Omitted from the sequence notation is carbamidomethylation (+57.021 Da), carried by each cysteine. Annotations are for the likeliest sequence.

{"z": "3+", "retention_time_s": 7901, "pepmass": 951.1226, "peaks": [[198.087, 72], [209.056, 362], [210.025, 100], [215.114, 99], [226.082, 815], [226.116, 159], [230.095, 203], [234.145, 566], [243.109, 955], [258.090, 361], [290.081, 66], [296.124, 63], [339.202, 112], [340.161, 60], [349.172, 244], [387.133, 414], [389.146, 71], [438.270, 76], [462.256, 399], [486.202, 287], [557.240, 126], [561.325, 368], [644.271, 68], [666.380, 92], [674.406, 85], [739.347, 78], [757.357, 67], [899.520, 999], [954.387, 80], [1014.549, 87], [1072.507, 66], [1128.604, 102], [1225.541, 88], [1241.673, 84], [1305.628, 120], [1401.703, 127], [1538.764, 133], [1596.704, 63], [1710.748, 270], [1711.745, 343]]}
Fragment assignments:
215.114 → a2
226.082 → b2-NH3
226.116 → internal-QP
230.095 → internal-PC-CO
234.145 → y2
243.109 → b2
258.090 → internal-PC
290.081 → internal-CE
339.202 → internal-PQI
340.161 → b3
349.172 → y3
387.133 → internal-PCE
389.146 → internal-CEV
438.270 → internal-PQIV
462.256 → y4
486.202 → internal-PCEV
557.240 → internal-PCEVA
561.325 → y5
644.271 → internal-PCEVAS
666.380 → internal-PQIVLD
674.406 → y6
899.520 → y8
1014.549 → y9
1241.673 → y11
1401.703 → y12
1538.764 → y13
Best hit: NQPCEVASLWQHCLNDPQIVLDSK
ID confidence: confident
Runners-up: none
Intensity explained: 79%
Bonds covered: 12 of 23
From protein: Uncharacterized protein (LtaPh_3001100, A0A640KMV1)
Location: 70-93
Observed mass: 2850.346 Da
Order not fixed by the main ion series: N1-Q2, C4-Q11, L14-N15, P17-Q18, S23-K24

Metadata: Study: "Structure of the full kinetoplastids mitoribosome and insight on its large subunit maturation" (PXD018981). Organisms in this study: Leishmania tarentolae and Trypanosoma cruzi cruzi. For digestion, trypsin was used. Acquisition: HCD on Q Exactive.